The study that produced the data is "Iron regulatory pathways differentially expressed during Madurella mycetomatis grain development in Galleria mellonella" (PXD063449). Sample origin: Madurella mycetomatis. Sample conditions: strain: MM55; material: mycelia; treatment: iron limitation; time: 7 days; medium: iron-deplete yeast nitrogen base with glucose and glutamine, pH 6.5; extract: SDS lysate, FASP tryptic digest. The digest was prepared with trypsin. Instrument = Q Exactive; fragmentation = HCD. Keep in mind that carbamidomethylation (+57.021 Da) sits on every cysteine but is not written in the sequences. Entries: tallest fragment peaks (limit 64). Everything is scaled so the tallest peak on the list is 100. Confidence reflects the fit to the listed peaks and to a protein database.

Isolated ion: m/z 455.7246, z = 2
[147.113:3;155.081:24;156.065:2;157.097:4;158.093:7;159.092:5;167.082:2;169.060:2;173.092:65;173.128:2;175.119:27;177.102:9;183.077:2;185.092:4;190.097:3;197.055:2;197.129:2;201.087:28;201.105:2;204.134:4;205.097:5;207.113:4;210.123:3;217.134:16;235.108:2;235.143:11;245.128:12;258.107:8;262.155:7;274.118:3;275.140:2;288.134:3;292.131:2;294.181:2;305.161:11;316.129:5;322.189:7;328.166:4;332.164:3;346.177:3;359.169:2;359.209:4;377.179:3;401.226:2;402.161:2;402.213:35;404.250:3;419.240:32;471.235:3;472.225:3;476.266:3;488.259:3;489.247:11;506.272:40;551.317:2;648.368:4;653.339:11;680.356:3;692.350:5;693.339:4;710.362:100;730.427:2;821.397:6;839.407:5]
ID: AEGFSPFR
ID confidence: firm, 99%
Molecular formula: C42H59N11O12; Theoretical neutral mass: 909.4345 Da; Intensity explained: 75%; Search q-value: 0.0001; Protein match: DNA sliding clamp PCNA (MMYC01_204287, A0A175W3Y5); Organism: Madurella mycetomatis; Stretches of unproven order: none
What each peak is: 157.097: internal SP-CO, 158.093: y1-NH3, 167.082: internal SP-H2O, 173.092: a2, 175.119: y1, 177.102: internal GF-CO, 183.077: b2-H2O, 185.092: internal SP, 201.087: b2, 205.097: internal GF, 207.113: internal FS-CO, 235.108: internal FS, 245.128: y4-NH3^2+, 258.107: b3, 274.118: internal GFS-H2O, 292.131: internal GFS, 305.161: y2-NH3, 322.189: y2, 402.213: y3-NH3, 419.240: y3, 488.259: y4-H2O, 489.247: y4-NH3, 506.272: y4, 653.339: y5, 692.350: y6-H2O, 693.339: y6-NH3, 710.362: y6, 821.397: y7-H2O, 839.407: y7